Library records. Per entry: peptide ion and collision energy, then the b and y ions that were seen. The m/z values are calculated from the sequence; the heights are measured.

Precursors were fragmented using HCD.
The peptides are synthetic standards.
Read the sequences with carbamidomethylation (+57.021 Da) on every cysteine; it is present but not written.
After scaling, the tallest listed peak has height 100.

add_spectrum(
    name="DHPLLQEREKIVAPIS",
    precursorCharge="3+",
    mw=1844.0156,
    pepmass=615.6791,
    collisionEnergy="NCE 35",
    mzs=[106.050, 110.071, 219.134, 253.093, 316.187, 350.146, 387.224, 463.230, 571.332, 623.831, 680.373, 729.907, 765.425, 796.972],
    intensities=[3, 5, 3, 100, 18, 2, 4, 2, 3, 3, 3, 2, 3, 4],
    assignment=["y1", "immonium H", "y2", "b2", "y3", "b3", "y4", "b4", "y10(2+)", "b10(2+)", "b11(2+)", "b12(2+)", "b13(2+)", "y14(2+)"]
)

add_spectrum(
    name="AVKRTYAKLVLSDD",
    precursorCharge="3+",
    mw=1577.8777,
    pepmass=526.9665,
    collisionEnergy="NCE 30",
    mzs=[134.045, 171.113, 249.072, 336.104, 449.188, 459.780, 516.322, 565.856, 622.398, 665.914, 704.893, 719.420, 723.427, 754.428, 790.457, 918.552, 1031.636],
    intensities=[100, 20, 97, 31, 9, 23, 80, 91, 97, 46, 69, 9, 89, 11, 11, 9, 11],
    assignment=["y1", "b2", "y2", "y3", "y4", "b8(2+)", "b9(2+)", "b10(2+)", "b11(2+)", "b12(2+)", "y12(2+)", "b6", "b13(2+)", "y13(2+)", "b7", "b8", "b9"]
)

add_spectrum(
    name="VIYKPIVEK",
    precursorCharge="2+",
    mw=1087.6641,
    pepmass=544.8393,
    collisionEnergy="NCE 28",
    mzs=[147.113, 213.160, 276.155, 357.231, 375.224, 376.223, 438.763, 495.305, 504.318, 585.361, 601.371, 713.456, 714.455, 813.523, 876.519, 989.603],
    intensities=[30, 31, 8, 2, 6, 4, 28, 24, 3, 55, 8, 18, 10, 9, 100, 7],
    assignment=["y1", "b2", "y2", "y6(2+)", "y3", "b3", "y7(2+)", "y8(2+)", "b4", "y5", "b5", "y6", "b6", "b7", "y7", "y8"]
)

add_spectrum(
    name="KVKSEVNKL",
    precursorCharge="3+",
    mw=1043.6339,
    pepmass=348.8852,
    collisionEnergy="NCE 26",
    mzs=[132.102, 228.171, 260.197, 374.240, 409.243, 458.777, 473.308, 572.340, 689.383, 785.452],
    intensities=[61, 33, 24, 45, 51, 100, 33, 12, 67, 22],
    assignment=["y1", "b2", "y2", "y3", "y7(2+)", "y8(2+)", "y4", "b5", "y6", "b7"]
)